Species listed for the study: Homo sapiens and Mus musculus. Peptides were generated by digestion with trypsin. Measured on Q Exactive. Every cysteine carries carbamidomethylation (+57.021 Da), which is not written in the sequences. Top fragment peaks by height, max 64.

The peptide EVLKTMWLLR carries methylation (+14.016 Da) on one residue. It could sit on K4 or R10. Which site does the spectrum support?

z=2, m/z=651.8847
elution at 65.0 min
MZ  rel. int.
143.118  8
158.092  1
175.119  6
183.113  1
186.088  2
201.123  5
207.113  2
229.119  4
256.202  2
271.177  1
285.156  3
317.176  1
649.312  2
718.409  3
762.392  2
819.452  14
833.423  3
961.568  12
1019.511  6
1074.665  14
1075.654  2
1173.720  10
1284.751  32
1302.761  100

The site is K4: EVLK(me)TMWLLR. The modification must be on K4, not on R10, to fit y1 at 175.119, y5 at 718.409 and y6 at 819.452.

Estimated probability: 0.90
Fragment annotation: 175.119 = y1, 718.409 = y5, 819.452 = y6, 961.568 = y7, 1173.720 = y9, 229.119 = b2, 158.092 = y1-NH3, 271.177 = y2-NH3, 201.123 = a2, 1302.761 = parent